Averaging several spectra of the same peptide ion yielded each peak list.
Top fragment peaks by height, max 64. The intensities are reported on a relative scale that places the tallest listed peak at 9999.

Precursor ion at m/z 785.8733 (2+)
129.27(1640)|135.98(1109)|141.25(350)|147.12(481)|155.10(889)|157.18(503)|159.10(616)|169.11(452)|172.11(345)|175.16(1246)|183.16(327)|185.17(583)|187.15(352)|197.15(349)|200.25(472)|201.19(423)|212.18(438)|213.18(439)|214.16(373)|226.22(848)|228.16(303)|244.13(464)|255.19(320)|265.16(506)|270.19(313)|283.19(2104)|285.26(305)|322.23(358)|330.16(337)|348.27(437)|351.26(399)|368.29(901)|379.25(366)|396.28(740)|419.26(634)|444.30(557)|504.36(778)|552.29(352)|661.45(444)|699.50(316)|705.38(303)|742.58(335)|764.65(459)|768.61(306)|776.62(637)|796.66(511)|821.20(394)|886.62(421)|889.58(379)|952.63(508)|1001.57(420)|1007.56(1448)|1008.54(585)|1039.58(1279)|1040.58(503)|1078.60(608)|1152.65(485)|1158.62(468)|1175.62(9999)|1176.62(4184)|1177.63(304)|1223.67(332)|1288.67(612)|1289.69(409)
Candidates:
1) SPYAISC[Carbamidomethyl]MPLEFR	confident, 99%
Order not shown by the fragments: C7-M8, L10-E11
Marked peaks:
- imm(Y), 135.98
- y1, 175.16
- b2, 185.17
- y2, 322.23
- b3-H2O, 330.16
- b3, 348.27
- b4, 419.26
- a5, 504.36
- y5, 661.45
- y12^2, 742.58
- y7, 952.63
- b9, 1007.56
- b9 isotope, 1008.54
- y8, 1039.58
- y8 isotope, 1040.58
- y9, 1152.65
- y10, 1223.67

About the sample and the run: This sample is of Zea mays origin. How were the ions fragmented? By HCD. The fragment scans are low resolution (about ±0.5 m/z).